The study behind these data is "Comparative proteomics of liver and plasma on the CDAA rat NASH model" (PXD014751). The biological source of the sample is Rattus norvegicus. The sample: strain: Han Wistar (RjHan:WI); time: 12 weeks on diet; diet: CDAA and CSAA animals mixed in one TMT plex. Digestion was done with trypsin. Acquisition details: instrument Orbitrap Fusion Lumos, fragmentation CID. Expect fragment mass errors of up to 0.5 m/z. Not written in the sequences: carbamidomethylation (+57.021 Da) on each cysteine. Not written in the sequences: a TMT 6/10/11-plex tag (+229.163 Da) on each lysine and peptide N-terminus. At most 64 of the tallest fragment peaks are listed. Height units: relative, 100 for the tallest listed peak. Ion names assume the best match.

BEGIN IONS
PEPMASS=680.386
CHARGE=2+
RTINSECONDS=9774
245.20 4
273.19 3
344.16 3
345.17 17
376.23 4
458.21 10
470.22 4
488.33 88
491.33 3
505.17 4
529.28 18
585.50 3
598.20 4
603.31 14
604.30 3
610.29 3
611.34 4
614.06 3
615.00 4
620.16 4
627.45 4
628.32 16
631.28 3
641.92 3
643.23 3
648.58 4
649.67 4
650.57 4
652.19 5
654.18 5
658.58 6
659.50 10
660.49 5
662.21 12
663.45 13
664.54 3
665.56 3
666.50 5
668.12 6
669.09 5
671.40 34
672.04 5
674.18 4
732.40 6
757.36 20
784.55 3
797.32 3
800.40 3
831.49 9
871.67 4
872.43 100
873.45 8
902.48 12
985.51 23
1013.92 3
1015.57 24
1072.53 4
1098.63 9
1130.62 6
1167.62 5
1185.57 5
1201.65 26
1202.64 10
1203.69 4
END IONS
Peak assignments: y4 at 488.33, y5 at 603.31, y6 at 732.40, y7 at 831.49, y8 at 902.48, y9 at 1015.57, b1 at 345.17, b2 at 458.21, b3 at 529.28, b4 at 628.32, b5 at 757.36, b6 at 872.43, b7 at 985.51, b8 at 1098.63, b9 at 1185.57, y2-NH3 at 245.20, y4-H2O at 470.22, b4-H2O at 610.29, b9-H2O at 1167.62, prec-H2O++ at 671.40, y5 iso1 at 604.30, b6 iso1 at 873.45
Best match: DLAVEDIISR [0.99]
PTMs: only the fixed ones; Explained intensity: 67%; Organism: Rattus norvegicus; Residues the ladder does not order: none